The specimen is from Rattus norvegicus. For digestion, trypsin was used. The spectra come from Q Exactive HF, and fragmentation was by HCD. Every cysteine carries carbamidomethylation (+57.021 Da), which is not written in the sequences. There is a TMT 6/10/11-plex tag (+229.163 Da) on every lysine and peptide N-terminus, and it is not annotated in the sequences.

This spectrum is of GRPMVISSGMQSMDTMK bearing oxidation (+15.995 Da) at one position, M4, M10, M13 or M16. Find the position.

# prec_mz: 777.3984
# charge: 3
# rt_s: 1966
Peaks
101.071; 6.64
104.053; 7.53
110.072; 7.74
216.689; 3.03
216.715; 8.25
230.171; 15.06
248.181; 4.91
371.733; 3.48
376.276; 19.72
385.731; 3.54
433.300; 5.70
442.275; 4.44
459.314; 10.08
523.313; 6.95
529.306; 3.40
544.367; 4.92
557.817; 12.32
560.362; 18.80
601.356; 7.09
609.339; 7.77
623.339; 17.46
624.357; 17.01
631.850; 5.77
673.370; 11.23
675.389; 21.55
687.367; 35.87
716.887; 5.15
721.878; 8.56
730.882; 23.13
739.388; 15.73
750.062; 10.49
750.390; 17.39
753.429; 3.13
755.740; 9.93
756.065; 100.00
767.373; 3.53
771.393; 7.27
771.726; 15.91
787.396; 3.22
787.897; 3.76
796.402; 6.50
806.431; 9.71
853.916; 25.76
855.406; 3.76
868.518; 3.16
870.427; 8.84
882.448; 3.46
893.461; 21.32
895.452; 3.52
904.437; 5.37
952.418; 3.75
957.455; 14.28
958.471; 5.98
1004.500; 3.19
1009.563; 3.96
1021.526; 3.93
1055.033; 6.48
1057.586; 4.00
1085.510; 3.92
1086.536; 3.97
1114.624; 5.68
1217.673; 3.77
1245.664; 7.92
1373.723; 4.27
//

The modification is on M16: GRPMVISSGMQSMDTM(ox)K. Judged by y3 at 624.357, y4 at 739.388 and b14 2+ at 853.916, the fit is to M16 and not to M13. Ion(s) b11 2+ at 687.367, b12 2+ at 730.882 and b14 2+ at 853.916: match for M16, no match for M10. The evidence from b11 2+ at 687.367, b12 2+ at 730.882 and b14 2+ at 853.916 fits M16 and not M4.

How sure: 99%
Peak assignments:
756.07 precursor-CH4SO 3+
687.37 b11 2+
853.92 b14 2+
730.88 b12 2+
675.39 y4-CH4SO
893.46 y6-CH4SO
376.28 y1
560.36 y3-CH4SO
623.34 b10 2+
624.36 y3
771.73 precursor-NH3 3+
739.39 y4
230.17 whole tag
957.46 y6
557.82 b9 2+
459.31 y2-CH4SO
806.43 y5-CH4SO
870.43 y5
721.88 b12-H2O 2+
1245.66 b10
104.05 imm. M
771.39 precursor-H2O 3+
523.31 y2
101.07 imm. Q
796.40 b13 2+
1114.62 b9
904.44 b15 2+
442.28 b6 2+
1373.72 b11
1021.53 y7-CH4SO
1085.51 y7
1217.67 a10
787.90 b13-NH3 2+
385.73 b5 2+
529.31 b8 2+
787.40 b13-H2O 2+
753.43 b5-NH3